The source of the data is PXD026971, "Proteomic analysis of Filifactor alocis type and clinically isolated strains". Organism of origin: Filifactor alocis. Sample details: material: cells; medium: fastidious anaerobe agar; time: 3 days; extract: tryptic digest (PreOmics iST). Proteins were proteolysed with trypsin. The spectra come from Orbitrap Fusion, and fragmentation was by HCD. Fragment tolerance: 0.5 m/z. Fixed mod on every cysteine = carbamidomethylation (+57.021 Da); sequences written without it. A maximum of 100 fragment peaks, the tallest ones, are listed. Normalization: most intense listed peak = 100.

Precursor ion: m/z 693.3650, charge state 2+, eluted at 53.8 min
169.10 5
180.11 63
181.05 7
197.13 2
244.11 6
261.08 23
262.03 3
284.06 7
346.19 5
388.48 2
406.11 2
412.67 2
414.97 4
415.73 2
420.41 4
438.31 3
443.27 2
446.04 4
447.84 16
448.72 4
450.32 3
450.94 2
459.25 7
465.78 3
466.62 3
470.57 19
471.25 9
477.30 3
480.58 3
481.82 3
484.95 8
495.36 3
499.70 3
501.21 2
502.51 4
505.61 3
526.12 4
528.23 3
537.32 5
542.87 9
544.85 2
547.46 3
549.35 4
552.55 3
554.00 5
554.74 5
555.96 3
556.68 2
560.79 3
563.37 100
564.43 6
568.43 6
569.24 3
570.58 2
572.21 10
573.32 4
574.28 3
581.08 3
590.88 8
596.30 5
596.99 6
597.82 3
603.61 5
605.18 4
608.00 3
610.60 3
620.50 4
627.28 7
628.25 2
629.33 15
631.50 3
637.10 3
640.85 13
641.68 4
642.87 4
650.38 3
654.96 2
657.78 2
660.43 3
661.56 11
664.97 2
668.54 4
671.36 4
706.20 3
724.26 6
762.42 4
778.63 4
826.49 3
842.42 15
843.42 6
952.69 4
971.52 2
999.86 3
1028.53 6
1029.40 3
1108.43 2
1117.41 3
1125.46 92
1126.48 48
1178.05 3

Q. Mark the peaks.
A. y11 2+ = 563.37, y11 = 1125.46, y11 iso1 = 1126.48, b2 = 261.08, y8 = 842.42, y5 = 572.21, y4 = 459.25, y10 = 1028.53, y8 iso1 = 843.42, y3 = 346.19, y5 iso1 = 573.32, y6 = 671.36, b5-H2O = 526.12, y10 iso1 = 1029.40, y9 = 971.52

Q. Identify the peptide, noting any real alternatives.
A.
1) LM(ox)PGEGNVLINGR [99%]